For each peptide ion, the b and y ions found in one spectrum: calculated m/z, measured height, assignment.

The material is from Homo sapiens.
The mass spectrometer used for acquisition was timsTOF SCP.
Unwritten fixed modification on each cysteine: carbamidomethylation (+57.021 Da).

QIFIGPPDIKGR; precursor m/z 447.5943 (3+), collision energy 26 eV
232.1404 50 <y2>
360.2354 83 <y3>
391.7296 74 <y7++>
420.2403 100 <y8++>
473.3195 33 <y4>
476.7823 88 <y9++>
550.3166 66 <y10++>
559.3239 23 <b5>
588.3464 53 <y5>
685.3992 95 <y6>
782.4519 48 <y7>
839.4734 73 <y8>

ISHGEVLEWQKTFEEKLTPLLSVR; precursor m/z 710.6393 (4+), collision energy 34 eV
201.1234 95 <b2>
312.1610 59 <b6++>
338.1823 81 <b3>
342.7238 48 <y6++>
393.2476 77 <y7++>
433.2243 51 <b8++>
474.3035 81 <y4>
524.2463 62 <b5>
587.3875 31 <y5>
590.2933 36 <b10++>
684.4403 72 <y6>
704.8646 71 <b12++>
716.4139 70 <y12++>
736.3988 43 <b7>
785.4880 100 <y7>
830.9852 77 <y14++>
865.4414 42 <b8>
898.5720 77 <y8>
971.4889 88 <b16++>

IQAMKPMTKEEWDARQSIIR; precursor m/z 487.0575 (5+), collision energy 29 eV
242.1499 35 <b2>
288.2030 33 <y2>
401.2871 56 <y3>
422.2616 100 <y7++>
479.7751 60 <y8++>
488.3191 36 <y4>
572.8147 49 <y9++>
616.3777 45 <y5>
637.3360 30 <y10++>
701.8573 68 <y11++>
765.9048 42 <y12++>
772.4788 5 <y6>
816.4286 28 <y13++>
843.5159 10 <y7>
881.9489 28 <y14++>
930.4753 41 <y15++>
1015.9930 29 <b17++>
1144.6222 28 <y9>

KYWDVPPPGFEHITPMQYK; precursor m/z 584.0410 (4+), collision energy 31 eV
292.1656 27 <b2>
310.1761 59 <y2>
333.6676 37 <y5++>
438.2347 30 <y3>
478.2449 44 <b3>
509.2629 43 <y8++>
569.2752 32 <y4>
573.7842 47 <y9++>
593.2719 90 <b4>
594.2979 36 <b10++>
647.3184 27 <y10++>
666.3279 46 <y5>
675.8292 30 <y11++>
692.3402 100 <b5>
724.3556 47 <y12++>
767.3756 33 <y6>
772.8820 30 <y13++>
789.3930 19 <b6>
880.4597 32 <y7>
886.4457 29 <b7>
1017.5186 21 <y8>

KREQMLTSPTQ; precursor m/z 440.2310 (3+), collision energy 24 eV
248.1241 46 <y2>
393.7182 100 <b6++>
414.2459 74 <b3>
444.2420 80 <b7++>
487.7580 38 <b8++>
536.2844 74 <b9++>
542.3045 38 <b4>
586.8082 65 <b10++>
786.4291 29 <b6>
887.4767 27 <b7>
974.5088 57 <b8>